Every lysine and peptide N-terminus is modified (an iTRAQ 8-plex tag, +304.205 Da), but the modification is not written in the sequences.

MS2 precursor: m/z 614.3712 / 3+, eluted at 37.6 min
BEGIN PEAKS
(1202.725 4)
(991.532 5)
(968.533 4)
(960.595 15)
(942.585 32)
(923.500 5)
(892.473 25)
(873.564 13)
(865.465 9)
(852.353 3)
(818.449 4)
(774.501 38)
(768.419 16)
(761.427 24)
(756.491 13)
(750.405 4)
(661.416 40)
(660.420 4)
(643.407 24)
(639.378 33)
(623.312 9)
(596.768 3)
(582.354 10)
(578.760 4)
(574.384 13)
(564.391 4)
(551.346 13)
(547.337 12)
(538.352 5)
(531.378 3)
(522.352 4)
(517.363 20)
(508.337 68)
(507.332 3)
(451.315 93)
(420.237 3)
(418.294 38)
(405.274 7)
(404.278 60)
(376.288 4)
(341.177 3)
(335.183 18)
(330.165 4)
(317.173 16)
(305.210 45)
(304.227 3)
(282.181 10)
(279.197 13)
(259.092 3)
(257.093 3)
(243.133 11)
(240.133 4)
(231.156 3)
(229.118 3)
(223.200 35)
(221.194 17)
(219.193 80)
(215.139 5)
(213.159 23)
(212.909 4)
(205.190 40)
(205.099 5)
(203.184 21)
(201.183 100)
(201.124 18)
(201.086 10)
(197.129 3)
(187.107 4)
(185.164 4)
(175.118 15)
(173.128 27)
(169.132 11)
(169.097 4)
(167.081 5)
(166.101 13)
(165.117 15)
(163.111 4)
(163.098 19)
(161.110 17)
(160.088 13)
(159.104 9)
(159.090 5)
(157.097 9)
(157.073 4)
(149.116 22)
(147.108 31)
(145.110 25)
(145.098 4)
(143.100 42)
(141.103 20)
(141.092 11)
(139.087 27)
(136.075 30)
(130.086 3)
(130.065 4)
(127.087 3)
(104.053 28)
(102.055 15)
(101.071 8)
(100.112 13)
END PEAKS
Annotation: y1 451.32; y2 508.34; y3 639.38; y4 768.42; y6 968.53; b1 404.28; b2 517.36; b3 574.38; b4 661.42; b5 774.50; b6 873.56; b7 960.60; b9 1202.73; y4-H2O 750.41; b4-H2O 643.41; b5-H2O 756.49; b7-H2O 942.59; a1 376.29; internal-SLE 330.17; immonium E 102.06; immonium M 104.05; intact tag 305.21
Candidate sequences:
* VLGSLVSLEMGK, 99%
Modified residues: only the fixed ones; Calculated mass: 1840.0953 Da; Mass error: -1.9 ppm; Explained intensity: 35%; Cleavages seen: 11 of 11; From protein: aldehyde dehydrogenase (NAD(+)) (A0A3Q1GXP3); Protein positions: 106-117; Measured neutral mass: 1840.092 Da

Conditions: Sample organism: Acanthochromis polyacanthus. Experimental condition: material: whole brain; time: juvenile, 5 weeks old; extract: protein, tryptic peptides, SCX fractionated; mixed channels: control and elevated CO2 (short-term, long-term, inter-generational) for sensitive and tolerant parental phenotypes. Proteins were proteolysed with trypsin. Analysis was carried out on Q Exactive HF.